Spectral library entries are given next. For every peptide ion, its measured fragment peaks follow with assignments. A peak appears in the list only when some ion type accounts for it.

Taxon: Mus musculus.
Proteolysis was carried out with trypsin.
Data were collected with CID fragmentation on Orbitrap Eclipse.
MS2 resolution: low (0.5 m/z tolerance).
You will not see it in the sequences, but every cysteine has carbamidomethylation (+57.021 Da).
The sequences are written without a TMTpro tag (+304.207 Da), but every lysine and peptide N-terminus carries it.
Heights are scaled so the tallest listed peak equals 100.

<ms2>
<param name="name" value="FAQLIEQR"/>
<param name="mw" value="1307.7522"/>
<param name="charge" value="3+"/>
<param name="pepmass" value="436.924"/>
<productMz>175.23 273.36 303.20 326.38 329.84 382.85 414.12 432.18 452.37 453.42 503.81 523.46 524.59 545.32 546.21 651.34 652.44 658.52 764.49 765.61</productMz>
<y>3 26 30 38 24 100 14 21 7 2 13 12 3 50 9 45 7 24 30 7</y>
<ann>"y1" "y4^2" "y2" "b3^2" "y5^2" "b4^2" "y3-18" "y3" "b1" "b1+i" "b6^2" "b2" "b2+i" "y4" "y4+i" "b3" "b3+i" "y5" "b4" "b4+i"</ann>
</ms2>
Reliability: 0.99

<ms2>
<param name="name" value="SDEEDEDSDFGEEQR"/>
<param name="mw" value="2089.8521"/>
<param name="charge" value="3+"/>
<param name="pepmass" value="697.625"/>
<productMz>303.11 432.22 433.21 484.27 507.36 553.94 561.17 606.36 618.38 636.45 663.92 728.41 737.25 765.46 830.34 880.40 895.04 959.35 967.32 968.40 1009.46 1082.37 1124.49 1326.52 1473.58 1474.48</productMz>
<y>9 44 7 8 7 25 22 98 75 27 39 35 57 100 29 51 15 14 22 10 15 14 15 35 7 7</y>
<ann>"y2" "y3" "y3+i" "y8^2" "b2" "b7-18^2" "y4" "y10^2 or b8^2" "y5" "b3" "y11^2 or b9^2" "y12^2 or b10-18^2" "b10^2" "y6 or b4" "b12^2" "y7 or b5" "b13^2" "b14^2" "y8" "y8+i" "b6" "y9" "b7" "y11 or b9" "b10" "b10+i"</ann>
</ms2>
Reliability: 0.99

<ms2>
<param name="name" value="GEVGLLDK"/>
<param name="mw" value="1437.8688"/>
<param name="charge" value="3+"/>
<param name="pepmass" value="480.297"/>
<productMz>340.34 380.89 425.17 437.46 451.35 452.42 494.76 566.37 567.41 590.33 647.41 648.49 760.67</productMz>
<y>19 29 3 100 20 4 10 56 7 2 10 1 30</y>
<ann>"y3^2" "b5^2" "y5^2" "b6^2" "y1" "y1+i" "b7^2" "y2" "y2+i" "b3" "b4" "b4+i" "b5"</ann>
</ms2>
Reliability: 0.99